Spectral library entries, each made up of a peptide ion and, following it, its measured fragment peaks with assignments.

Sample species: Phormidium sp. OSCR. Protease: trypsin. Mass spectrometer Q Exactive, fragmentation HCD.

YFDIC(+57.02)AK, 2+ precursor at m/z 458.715
72.0813 3
84.0812 3 immonium K-NH3
86.0968 10 immonium L/I
91.0545 3
96.9046 3
119.0494 3
120.0807 28 immonium F
129.1023 5 y1-H2O
133.0429 6 immonium C(cam)
136.0669 1
136.0755 100 immonium Y
147.0438 3
147.1126 4 y1
175.1189 3
201.1230 18 y2-NH3
218.1495 7 y2
229.1178 5 DI internal
232.0746 1 C(+57.02)A internal
283.1114 1
283.1432 35 a2
298.1377 1
369.1755 3
378.1799 13 y3
389.1500 4 DIC(+57.02) internal
426.1674 2 b3
491.2647 8 y4
606.2909 19 y5
687.3469 1
753.3586 5 y6
Confidence: 0.99

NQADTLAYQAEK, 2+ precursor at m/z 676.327
96.9075 11
98.0239 11
115.0506 18
130.0868 9 y1-NH3
132.0767 82
136.0758 9 immonium Y
147.1129 13 y1
181.0607 10
184.0711 6
198.0872 4
209.0555 32
215.1137 4 a2
225.0974 6 b2-H2O
226.0817 63 b2-NH3
243.1086 100 b2
258.1440 11 y2-H2O
276.1558 5 y2
279.1063 4
280.0923 14
292.1289 4 YQ internal
297.1190 14 b3-NH3
314.1458 23 b3
347.1935 23 y3
363.1662 5 AYQ internal
383.1935 4
394.1357 6
395.1198 4
412.1473 4 b4-NH3
429.1685 5 b4
458.2226 10 y4-NH3
475.2507 16 y4
610.2970 4 y11-H2O^2
638.3158 41 y5
709.3512 44 y6
822.4333 26 y7
923.4819 24 y8
1020.4791 5
1038.5081 41 y9
1091.5216 4
1109.5448 67 y10
Confidence: 0.99